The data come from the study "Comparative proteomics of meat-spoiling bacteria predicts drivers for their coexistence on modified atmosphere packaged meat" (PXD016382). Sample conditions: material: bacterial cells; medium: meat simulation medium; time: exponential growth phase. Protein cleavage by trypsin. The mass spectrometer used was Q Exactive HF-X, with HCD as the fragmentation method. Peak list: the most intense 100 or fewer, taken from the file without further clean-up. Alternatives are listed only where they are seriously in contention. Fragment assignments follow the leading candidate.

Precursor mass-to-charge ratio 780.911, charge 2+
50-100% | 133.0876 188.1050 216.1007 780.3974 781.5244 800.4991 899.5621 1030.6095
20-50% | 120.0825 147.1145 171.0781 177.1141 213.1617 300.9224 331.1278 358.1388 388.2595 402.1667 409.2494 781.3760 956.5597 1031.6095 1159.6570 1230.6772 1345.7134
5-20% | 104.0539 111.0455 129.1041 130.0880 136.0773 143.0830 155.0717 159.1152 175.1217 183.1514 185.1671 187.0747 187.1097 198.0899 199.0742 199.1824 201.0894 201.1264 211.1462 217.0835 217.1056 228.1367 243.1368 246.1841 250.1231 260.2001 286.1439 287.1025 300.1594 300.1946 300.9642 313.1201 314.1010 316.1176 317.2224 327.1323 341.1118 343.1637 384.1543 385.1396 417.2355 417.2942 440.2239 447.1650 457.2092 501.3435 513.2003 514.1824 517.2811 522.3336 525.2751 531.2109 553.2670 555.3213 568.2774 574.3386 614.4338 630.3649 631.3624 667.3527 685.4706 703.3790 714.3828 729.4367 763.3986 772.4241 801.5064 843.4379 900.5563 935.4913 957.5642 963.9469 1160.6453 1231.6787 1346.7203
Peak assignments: b2 216.1007, y9 899.5621, y10 1030.6095, y8 800.4991, a2 188.1050, y11 1159.6570, y13 1345.7134, y4 388.2595, y10 isotope 1031.6095, b3 331.1278, b4 402.1667, y1 147.1145, y12 1230.6772, y7 685.4706, y5 501.3435, b2-H2O 198.0899, y13 isotope 1346.7203, y3 317.2224, y1-H2O 129.1041, internal-DAE 316.1176, b5 531.2109, internal-AA 143.0830, y8 isotope 801.5064, y3-NH3 300.1946, b3-H2O 313.1201, b3-NH3 314.1010, y1-NH3 130.0880, internal-AE 201.0894, y12 isotope 1231.6787, b4-NH3 385.1396, b5-H2O 513.2003, y2 246.1841, b4-H2O 384.1543, b5-NH3 514.1824, b2-NH3 199.0742, y6 614.4338, M immonium 104.0539, b2 isotope 217.1056, internal-DAL 300.1594, internal-TD 217.0835, internal-DA 187.0747, internal-VDA 286.1439
Potential peptides:
1. NTDAEMVDALIAAVK	very high, 99%
PTMs: none | Formula: C66H113N17O24S | Calculated monoisotopic mass: 1559.7865 Da | Backbone bonds with an ion: 13 of 14 | Source protein: Aldehyde-alcohol dehydrogenase (adhE, A0AB35G039) | Precursor neutral mass: 1559.807 Da | Specificity: one end was not made by the enzyme